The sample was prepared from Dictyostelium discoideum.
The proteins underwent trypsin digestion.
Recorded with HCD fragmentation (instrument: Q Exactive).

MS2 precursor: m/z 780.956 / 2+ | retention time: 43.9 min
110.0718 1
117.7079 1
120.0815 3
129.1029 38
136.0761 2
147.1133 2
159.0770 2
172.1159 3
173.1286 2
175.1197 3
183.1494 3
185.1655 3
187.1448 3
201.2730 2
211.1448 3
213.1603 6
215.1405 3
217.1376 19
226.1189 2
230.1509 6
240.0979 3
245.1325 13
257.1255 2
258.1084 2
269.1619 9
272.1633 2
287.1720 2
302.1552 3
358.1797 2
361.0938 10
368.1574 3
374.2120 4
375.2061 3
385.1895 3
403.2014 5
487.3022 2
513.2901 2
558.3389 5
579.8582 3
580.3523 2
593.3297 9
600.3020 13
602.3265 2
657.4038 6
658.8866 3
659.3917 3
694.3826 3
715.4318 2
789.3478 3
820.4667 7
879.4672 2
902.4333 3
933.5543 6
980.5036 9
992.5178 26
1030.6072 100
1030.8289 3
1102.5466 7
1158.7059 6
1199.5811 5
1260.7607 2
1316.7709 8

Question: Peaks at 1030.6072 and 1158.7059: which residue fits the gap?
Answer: A difference of 128.0987 is observed; it matches lysine (K), residue mass 128.0950.

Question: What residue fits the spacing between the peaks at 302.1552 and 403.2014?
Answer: The spacing of 101.0462 matches threonine (T), whose residue mass is 101.0477.

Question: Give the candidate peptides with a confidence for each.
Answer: MIGTKPLYVALAQR
Confidence in the match: 99%

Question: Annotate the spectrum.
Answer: [(1030.6072, "y9"), (217.1376, "a2"), (245.1325, "b2"), (269.1619, "internal GTK-H2O"), (1316.7709, "y12"), (820.4667, "y7"), (1158.7059, "y10"), (657.4038, "y6"), (230.1509, "internal TK"), (933.5543, "y8"), (403.2014, "b4"), (558.3389, "y5"), (374.2120, "y3"), (175.1197, "y1"), (375.2061, "a4"), (579.8582, "y10 2+"), (302.1552, "b3"), (385.1895, "b4-H2O"), (659.3917, "y12 2+ M+1"), (658.8866, "y12 2+"), (211.1448, "internal PL"), (183.1494, "internal PL-CO"), (287.1720, "internal GTK"), (136.0761, "imm. Y"), (272.1633, "internal IGT"), (513.2901, "b5-H2O"), (715.4318, "y13 2+"), (159.0770, "internal GT"), (487.3022, "y4")]

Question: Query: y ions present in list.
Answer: y1, y3, y4, y5, y6, y7, y8, y9, y10, y12 and y13.

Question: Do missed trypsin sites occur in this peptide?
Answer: None.